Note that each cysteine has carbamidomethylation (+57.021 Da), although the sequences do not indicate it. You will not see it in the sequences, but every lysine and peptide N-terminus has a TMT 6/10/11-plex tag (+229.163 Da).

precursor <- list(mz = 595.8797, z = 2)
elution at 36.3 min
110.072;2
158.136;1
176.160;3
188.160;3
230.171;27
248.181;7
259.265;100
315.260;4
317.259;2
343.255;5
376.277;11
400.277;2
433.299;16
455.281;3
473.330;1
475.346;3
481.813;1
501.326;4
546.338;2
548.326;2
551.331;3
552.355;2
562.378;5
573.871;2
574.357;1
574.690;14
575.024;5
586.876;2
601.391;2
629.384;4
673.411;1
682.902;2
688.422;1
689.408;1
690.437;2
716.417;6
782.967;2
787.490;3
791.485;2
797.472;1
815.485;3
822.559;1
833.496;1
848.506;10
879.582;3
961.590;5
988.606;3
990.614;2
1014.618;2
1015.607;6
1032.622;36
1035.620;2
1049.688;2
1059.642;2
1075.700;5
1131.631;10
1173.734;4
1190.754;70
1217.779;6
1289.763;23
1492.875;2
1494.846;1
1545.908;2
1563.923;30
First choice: LGTQSVK, probable
Chemical formula: C47[13C]8H97N11[15N]2O15
Error: +1.0 ppm
Bonds covered: 6 of 6
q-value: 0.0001
Source protein: Cystathionine beta-lyase PatB (patB, Q08432)
Position in protein: 10-16
Precursor neutral mass: 1189.745 Da
Marked peaks:
230.171,intact tag
315.260,a1
343.255,b1
376.277,y1
400.277,b2
473.330,a3
475.346,y2
501.326,b3
562.378,y3
586.876,p-H2O^2+
601.391,a4
629.384,b4
673.411,y4-NH3
688.422,a5
690.437,y4
716.417,b5
787.490,a6
791.485,y5
797.472,b6-H2O
815.485,b6
848.506,y6
1190.754,p

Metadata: Source species: Bacillus subtilis PY79. Sample conditions: strain: PY79; material: mature spores; extract: high pH reversed-phase peptide fraction; fraction: 6. Digestion protease: trypsin. Spectra were acquired on Orbitrap Fusion.